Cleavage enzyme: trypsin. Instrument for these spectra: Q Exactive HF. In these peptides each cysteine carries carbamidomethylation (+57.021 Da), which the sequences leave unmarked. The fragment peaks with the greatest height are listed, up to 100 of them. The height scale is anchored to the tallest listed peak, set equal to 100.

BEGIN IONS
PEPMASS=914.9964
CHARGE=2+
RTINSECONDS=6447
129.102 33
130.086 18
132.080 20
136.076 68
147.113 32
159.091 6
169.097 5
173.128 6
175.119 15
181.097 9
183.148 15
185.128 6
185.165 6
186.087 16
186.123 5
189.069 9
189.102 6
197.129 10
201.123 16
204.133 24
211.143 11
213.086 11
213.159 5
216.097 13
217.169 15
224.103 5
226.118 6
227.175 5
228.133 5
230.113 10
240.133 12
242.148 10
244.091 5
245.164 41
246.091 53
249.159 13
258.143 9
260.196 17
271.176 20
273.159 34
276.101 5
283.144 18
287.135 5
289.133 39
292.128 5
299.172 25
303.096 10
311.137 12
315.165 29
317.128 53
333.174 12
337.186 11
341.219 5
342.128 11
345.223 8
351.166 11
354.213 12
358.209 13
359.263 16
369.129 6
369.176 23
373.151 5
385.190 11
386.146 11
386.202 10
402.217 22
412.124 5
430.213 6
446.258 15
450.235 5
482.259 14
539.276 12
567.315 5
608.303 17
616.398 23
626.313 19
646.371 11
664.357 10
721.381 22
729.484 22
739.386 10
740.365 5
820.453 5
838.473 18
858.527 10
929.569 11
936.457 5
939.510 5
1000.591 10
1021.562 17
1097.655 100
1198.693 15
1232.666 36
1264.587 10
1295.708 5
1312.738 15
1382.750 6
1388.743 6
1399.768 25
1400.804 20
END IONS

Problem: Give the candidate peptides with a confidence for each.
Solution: MGGALSNTPATDLGAIVIK
Match confidence: 0.99
Runners-up: n/a

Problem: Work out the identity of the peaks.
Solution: 147.113 y1; 260.196 y2; 359.263 y3; 929.569 y9; 1000.591 y10; 1097.655 y11; 1198.693 y12; 1312.738 y13; 1399.768 y14; 189.069 b2; 246.091 b3; 317.128 b4; 430.213 b5; 129.102 y1-H2O; 130.086 y1-NH3; 1295.708 y13-NH3; 1382.750 y14-NH3; 289.133 a4; 402.217 a5; 186.087 int GGA; 242.148 int GAL; 299.172 int GGAL; 315.165 int LSN; 341.219 int GAIV; 386.202 int ALSN

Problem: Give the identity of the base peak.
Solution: m/z 1097.655 is y11: the last 11 residues (PATDLGAIVIK), charge 1+.

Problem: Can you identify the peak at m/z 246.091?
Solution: The ion b3 gives the peak at m/z 246.091; it corresponds to the first 3 residues (MGG), charge 1+.

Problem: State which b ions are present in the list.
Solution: b2, b3, b4 and b5.

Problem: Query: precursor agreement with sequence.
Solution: We calculate m/z 914.9955, so the error is +1.0 ppm.